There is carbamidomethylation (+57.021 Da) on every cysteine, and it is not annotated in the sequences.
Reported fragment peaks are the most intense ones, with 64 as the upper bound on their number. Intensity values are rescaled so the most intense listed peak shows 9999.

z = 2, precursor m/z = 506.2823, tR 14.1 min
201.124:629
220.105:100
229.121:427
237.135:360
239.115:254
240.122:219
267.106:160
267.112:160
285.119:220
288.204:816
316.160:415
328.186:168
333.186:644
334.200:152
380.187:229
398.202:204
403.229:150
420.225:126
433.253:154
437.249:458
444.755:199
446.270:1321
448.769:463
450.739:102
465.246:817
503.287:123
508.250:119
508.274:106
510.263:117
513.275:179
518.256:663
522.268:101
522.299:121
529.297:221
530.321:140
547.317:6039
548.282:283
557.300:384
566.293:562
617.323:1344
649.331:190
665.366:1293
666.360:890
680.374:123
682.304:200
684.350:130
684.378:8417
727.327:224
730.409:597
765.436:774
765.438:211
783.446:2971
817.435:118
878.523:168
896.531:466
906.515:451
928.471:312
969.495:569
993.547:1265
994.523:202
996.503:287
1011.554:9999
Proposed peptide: DLVHTLASR [99%]
PTMs: none; Elemental formula: C43H74N14O14; Monoisotopic mass: 1010.5509 Da; Share of listed intensity explained: 72%; Cleavages seen: 6 of 8; Protein match: Threonylcarbamoyl-AMP synthase (Amuc_0269, B2UMG3); Measured neutral mass: 1010.550 Da; Order not fixed by the main ion series: A7-R9
Explained peaks: 333.186 (y3+); 446.270 (y4+); 547.317 (y5+); 684.378 (y6+); 783.446 (y7+); 896.531 (y8+); 448.769 (y8++); 229.121 (b2+); 328.186 (b3+); 465.246 (b4+); 566.293 (b5+); 316.160 (y3-NH3+); 765.436 (y7-H2O+); 878.523 (y8-H2O+); 548.282 (b5-H2O+); 201.124 (a2+); 437.249 (a4+); 1011.554 (p+); 237.135 (internal VH); 239.115 (internal HT)

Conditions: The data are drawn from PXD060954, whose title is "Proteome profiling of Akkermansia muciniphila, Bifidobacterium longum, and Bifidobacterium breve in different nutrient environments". This one is from Akkermansia muciniphila ATCC BAA-835. Experimental condition: strain: ATCC BAA-835; treatment: monoculture; medium: BHI base medium; material: cell pellet; time: 24 h. The proteins underwent trypsin digestion. Analysis was carried out on timsTOF Pro.